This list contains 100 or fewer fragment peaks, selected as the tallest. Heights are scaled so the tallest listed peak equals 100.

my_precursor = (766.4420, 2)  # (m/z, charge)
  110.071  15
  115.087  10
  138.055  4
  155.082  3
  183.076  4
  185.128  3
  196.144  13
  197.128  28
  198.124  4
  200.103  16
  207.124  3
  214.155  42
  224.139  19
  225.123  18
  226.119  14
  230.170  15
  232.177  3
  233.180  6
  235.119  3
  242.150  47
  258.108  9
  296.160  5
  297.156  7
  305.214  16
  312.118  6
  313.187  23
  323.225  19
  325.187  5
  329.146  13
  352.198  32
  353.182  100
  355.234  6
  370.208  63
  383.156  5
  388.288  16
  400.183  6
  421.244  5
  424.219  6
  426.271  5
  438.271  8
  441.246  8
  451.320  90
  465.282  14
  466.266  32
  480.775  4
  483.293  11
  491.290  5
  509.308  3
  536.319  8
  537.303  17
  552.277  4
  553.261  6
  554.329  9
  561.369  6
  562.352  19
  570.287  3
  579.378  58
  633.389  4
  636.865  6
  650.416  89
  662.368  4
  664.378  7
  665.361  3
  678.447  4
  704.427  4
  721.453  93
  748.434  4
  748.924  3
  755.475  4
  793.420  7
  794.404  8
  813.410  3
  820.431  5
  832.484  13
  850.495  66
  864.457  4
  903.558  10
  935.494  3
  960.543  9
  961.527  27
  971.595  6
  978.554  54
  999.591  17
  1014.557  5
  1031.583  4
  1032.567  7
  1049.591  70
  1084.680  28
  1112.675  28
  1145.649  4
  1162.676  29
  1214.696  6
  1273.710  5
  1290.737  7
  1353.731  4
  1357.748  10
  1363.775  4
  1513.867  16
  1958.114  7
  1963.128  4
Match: QLQLAQEAAQK[TMTpro]
Match confidence: very strong, 99%
Modifications: a TMTpro tag on K11; Chemical formula: C60[13C]7H115N17[15N]2O21; Precursor mass error: +0.3 ppm; Cleavages seen: 9 of 10; From protein: Plectin (Plec, P30427); Protein positions: 2175-2185; Species: Rattus norvegicus; Neutral mass: 1530.869 Da; Residues whose order the peaks leave open: Q1-L2
Peak labels: internal LA at 185.128, internal AQ at 200.103, a2 at 214.155, b2-H2O at 224.139, b2-NH3 at 225.123, b2 at 242.150, internal QE at 258.108, intact tag at 305.214, internal QLA at 313.187, internal AQE at 329.146, b3-H2O at 352.198, b3-NH3 at 353.182, internal LQL at 355.234, b3 at 370.208, internal AQEA at 400.183, internal LQLA at 426.271, internal QLAQ at 441.246, y1 at 451.320, b4-H2O at 465.282, b4-NH3 at 466.266, y6-H2O++ at 480.775, b4 at 483.293, b5-H2O at 536.319, b5-NH3 at 537.303, b5 at 554.329, y2-H2O at 561.369, y2-NH3 at 562.352, y2 at 579.378, y3-NH3 at 633.389, y9-H2O++ at 636.865, y3 at 650.416, b6-H2O at 664.378, b6-NH3 at 665.361, y4-NH3 at 704.427, y4 at 721.453, b7-H2O at 793.420, b7-NH3 at 794.404, y5-H2O at 832.484, y5 at 850.495, b8-H2O at 864.457, b9-H2O at 935.494, y6-H2O at 960.543, y6-NH3 at 961.527, y6 at 978.554, y7-H2O at 1031.583, y7-NH3 at 1032.567, y7 at 1049.591, y8-NH3 at 1145.649, y8 at 1162.676, y9-NH3 at 1273.710, y9 at 1290.737

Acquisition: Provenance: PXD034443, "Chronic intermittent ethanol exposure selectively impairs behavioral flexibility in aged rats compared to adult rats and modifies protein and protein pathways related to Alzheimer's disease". Origin (species): Rattus norvegicus. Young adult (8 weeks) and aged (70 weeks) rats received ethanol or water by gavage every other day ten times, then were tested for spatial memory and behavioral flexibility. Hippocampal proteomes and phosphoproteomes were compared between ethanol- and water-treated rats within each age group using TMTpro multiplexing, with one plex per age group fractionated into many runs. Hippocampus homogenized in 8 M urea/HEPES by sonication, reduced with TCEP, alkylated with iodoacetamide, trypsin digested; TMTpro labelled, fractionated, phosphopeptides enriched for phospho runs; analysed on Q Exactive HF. The sample: material: hippocampus; time: young adult (8 weeks old at start); tmt mix: ethanol gavage and water gavage rats; fraction: 16. Enzyme: trypsin. MS/MS acquired on Q Exactive HF.